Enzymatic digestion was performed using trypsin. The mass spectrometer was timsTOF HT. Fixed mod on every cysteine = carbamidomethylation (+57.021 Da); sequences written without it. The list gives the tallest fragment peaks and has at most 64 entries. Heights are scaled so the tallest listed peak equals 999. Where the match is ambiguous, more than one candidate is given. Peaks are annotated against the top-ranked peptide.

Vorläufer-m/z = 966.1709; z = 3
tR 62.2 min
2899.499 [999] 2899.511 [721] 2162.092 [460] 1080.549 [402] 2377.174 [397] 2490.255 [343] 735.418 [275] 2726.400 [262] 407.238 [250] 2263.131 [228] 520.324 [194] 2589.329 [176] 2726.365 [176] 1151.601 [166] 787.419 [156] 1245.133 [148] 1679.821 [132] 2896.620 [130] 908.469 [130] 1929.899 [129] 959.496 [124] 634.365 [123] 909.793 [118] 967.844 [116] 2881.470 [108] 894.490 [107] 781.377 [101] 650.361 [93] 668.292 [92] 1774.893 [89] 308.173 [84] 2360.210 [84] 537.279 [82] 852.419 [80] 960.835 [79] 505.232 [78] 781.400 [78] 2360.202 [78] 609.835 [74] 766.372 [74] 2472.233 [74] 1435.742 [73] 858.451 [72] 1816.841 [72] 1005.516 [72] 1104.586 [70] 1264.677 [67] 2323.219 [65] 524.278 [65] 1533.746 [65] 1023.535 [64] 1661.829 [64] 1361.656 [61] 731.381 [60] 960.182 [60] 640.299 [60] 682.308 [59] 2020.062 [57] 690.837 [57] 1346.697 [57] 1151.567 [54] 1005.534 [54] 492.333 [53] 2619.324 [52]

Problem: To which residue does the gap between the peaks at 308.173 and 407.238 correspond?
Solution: The residue mass of valine (V) is 99.068, which matches the gap of 99.065.

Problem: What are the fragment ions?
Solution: 537.279 (y(5)); 650.361 (y(6)); 787.419 (y(7)); 858.451 (y(8)); 1005.534 (y(9)); 1104.586 (y(10)); 1346.697 (y(12)); 2162.092 (y(21)); 2263.131 (y(22)); 2377.174 (y(23)); 2490.255 (y(24)); 2589.329 (y(25)); 2726.400 (y(26)); 308.173 (b(3)); 407.238 (b(4)); 520.324 (b(5)); 634.365 (b(6)); 735.418 (b(7)); 690.837 (b(14)^2+); 1679.821 (b(17)); 2360.210 (b(23)); 2472.233 (y(24)-H2O); 731.381 (b(15)-H2O^2+); 1533.746 (b(16)-NH3); 1661.829 (b(17)-H2O); 1774.893 (b(18)-H2O); 1245.133 (b(24)-H2O^2+); 960.182 (prec-H2O^3+)

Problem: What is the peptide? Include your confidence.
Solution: GIHVINTPSASSESVAELVFAHLFSGAR
Conf.: 0.99

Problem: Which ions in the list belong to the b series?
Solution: b3, b4, b5, b6, b7, b14, b17 and b23.

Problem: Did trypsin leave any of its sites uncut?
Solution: None present.

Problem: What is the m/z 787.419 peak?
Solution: Assignment for m/z 787.419: y(7), i.e. the last 7 residues (HLFSGAR), charge 1+.